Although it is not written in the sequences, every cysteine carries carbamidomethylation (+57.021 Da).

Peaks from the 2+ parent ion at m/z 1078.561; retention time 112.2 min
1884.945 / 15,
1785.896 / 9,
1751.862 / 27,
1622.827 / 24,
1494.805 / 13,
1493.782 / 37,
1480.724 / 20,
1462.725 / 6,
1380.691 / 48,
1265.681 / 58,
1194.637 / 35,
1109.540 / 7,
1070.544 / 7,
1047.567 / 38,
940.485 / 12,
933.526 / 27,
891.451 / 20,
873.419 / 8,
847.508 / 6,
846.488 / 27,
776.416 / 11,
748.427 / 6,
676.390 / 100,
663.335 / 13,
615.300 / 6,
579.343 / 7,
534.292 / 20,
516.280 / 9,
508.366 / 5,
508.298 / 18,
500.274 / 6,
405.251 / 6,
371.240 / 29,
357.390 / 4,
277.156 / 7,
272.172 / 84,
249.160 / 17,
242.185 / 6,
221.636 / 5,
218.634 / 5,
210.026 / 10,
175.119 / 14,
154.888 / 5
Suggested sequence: YLKEELDAFNSGLPAHVPR
ID confidence: 0.99
Modified residues: none
Monoisotopic mass: 2155.1062 Da
Bond coverage: 16 of 18
Protein: Uncharacterized protein (LtaPh_1612200, A0A640KCQ4)
Observed mass: 2155.107 Da
Peak annotations:
1884.945 / 15 b17,
1785.896 / 9 b16,
1751.862 / 27 y16,
1622.827 / 24 y15,
1494.805 / 13 ?,
1493.782 / 37 y14,
1480.724 / 20 b13,
1462.725 / 6 b13-H2O,
1380.691 / 48 y13,
1265.681 / 58 y12,
1194.637 / 35 y11,
1109.540 / 7 b9,
1070.544 / 7 ?,
1047.567 / 38 y10,
940.485 / 12 y17++,
933.526 / 27 y9,
891.451 / 20 b7,
873.419 / 8 ?,
847.508 / 6 ?,
846.488 / 27 y8,
776.416 / 11 b6,
748.427 / 6 a6,
676.390 / 100 y6,
663.335 / 13 b5,
615.300 / 6 ?,
579.343 / 7 y5,
534.292 / 20 b4,
516.280 / 9 b4-H2O,
508.366 / 5 ?,
508.298 / 18 y4,
500.274 / 6 internal LKEE,
405.251 / 6 b3,
371.240 / 29 y3,
357.390 / 4 ?,
277.156 / 7 b2,
272.172 / 84 y2,
249.160 / 17 a2,
242.185 / 6 internal LK,
221.636 / 5 ?,
218.634 / 5 ?,
210.026 / 10 ?,
175.119 / 14 y1,
154.888 / 5 ?

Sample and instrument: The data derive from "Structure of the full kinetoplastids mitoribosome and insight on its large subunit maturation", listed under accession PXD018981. The study's record names Leishmania tarentolae and Trypanosoma cruzi cruzi. The enzyme used for digestion was trypsin. Note that the instrument was Q Exactive.